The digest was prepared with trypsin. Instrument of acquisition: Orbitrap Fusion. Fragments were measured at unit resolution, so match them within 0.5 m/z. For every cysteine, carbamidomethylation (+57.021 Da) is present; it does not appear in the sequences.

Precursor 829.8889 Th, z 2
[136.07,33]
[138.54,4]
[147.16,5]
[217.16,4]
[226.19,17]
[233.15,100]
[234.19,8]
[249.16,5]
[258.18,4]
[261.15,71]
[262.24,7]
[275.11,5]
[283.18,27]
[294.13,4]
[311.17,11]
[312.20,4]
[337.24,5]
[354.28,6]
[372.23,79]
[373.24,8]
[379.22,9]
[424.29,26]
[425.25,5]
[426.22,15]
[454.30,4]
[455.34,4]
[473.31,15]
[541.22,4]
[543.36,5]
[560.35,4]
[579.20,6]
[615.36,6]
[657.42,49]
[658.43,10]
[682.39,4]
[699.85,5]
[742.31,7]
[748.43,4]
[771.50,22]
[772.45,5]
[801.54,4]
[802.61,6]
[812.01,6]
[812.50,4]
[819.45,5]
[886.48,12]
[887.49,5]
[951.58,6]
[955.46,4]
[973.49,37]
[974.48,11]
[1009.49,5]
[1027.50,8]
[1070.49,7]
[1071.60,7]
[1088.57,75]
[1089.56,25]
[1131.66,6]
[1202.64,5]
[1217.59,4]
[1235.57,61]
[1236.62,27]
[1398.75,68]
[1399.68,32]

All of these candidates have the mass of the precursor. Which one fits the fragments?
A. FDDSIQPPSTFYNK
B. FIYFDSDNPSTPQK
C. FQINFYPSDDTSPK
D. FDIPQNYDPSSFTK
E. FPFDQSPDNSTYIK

Option B, FIYFDSDNPSTPQK. Matched ions (b and y): 7 for A, 15 for B, 3 for C, 2 for D and 4 for E.

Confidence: almost certain
What each peak is:
imm(Y) 136.07
y1+ 147.16
a2+ 233.15
y2-NH3+ 258.18
b2+ 261.15
y2+ 275.11
y3-H2O+ 354.28
y3+ 372.23
y3+ isotope 373.24
b3+ 424.29
b3+ isotope 425.25
y4-H2O+ 455.34
y4+ 473.31
y5+ 560.35
y6+ 657.42
y6+ isotope 658.43
y12++ 699.85
y7+ 771.50
y7+ isotope 772.45
y8+ 886.48
y8+ isotope 887.49
y9-H2O+ 955.46
y9+ 973.49
y9+ isotope 974.48
y10-H2O+ 1070.49
y10+ 1088.57
y10+ isotope 1089.56
y11-H2O+ 1217.59
y11+ 1235.57
y11+ isotope 1236.62
y12+ 1398.75
y12+ isotope 1399.68